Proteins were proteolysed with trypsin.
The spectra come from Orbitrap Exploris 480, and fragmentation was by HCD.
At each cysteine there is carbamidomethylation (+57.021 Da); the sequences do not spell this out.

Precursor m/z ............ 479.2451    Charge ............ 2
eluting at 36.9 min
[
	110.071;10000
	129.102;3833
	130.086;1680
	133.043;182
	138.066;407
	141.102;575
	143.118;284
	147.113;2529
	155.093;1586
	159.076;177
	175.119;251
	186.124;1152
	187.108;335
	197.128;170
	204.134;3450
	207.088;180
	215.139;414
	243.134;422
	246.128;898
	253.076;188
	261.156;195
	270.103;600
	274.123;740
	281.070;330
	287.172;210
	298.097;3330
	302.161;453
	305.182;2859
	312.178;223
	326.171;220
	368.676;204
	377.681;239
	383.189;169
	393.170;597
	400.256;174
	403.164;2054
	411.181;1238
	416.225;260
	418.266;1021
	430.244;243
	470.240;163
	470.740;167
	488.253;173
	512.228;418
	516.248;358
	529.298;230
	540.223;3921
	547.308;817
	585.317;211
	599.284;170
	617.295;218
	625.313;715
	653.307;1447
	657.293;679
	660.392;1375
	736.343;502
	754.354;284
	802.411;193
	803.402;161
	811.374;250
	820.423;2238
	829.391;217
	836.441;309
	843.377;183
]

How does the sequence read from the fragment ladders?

At charge 2+, a precursor m/z of 479.2451 gives a neutral mass of 956.476 Da.

From the C-terminus, the y series, with water plus one proton (19.018) as its origin:
y1 147.113: +128.095 = K
y2 204.134: +57.021 = G
y3 305.182: +101.048 = T
y4 418.266: +113.084 = L/I
y5 547.308: +129.042 = E
y6 660.392: +113.084 = L/I
y7 820.423: +160.031 = C(+57.02)
Difference between MH+ and the last y ion: 137.06 = H

Here is the b series, read from the N-terminus and starting from a proton (1.007):
b2 298.097: +297.090 = possibly C(+57.02) + H (order not shown)
b3 411.181: +113.084 = L/I
b4 540.223: +129.042 = E
b5 653.307: +113.084 = L/I
b6 754.354: +101.047 = T
b7 811.374: +57.020 = G
Mass difference, last b ion to MH+ minus H2O: 128.10 = K

For the matched peptide, HCIEITGK, the calculated mass is 956.475 Da. Telling L from I takes more than these masses.

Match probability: 99%
Matched peaks: 110.07 immonium H, 540.22 b4, 129.10 y1-H2O, 204.13 y2, 298.10 b2, 305.18 y3, 147.11 y1, 820.42 y7, 403.16 int CIE, 130.09 y1-NH3, 653.31 b5, 660.39 y6, 411.18 b3, 186.12 y2-H2O, 418.27 y4, 246.13 int CI-CO, 547.31 y5, 274.12 int CI, 625.31 a5, 270.10 a2, 393.17 b3-H2O, 736.34 b6-H2O, 243.13 int IE, 512.23 a4, 215.14 int IT, 516.25 int CIEI, 187.11 y2-NH3, 754.35 b6, 811.37 b7, 377.68 b6²⁺, 529.30 y5-H2O, 287.17 y3-H2O, 368.68 b6-H2O²⁺, 802.41 y7-H2O, 133.04 immonium C(cam), 159.08 int TG, 400.26 y4-H2O, 197.13 int IT-H2O, 383.19 a3, 470.74 precursor-H2O²⁺ isotope, 470.24 precursor-H2O²⁺, 803.40 y7-NH3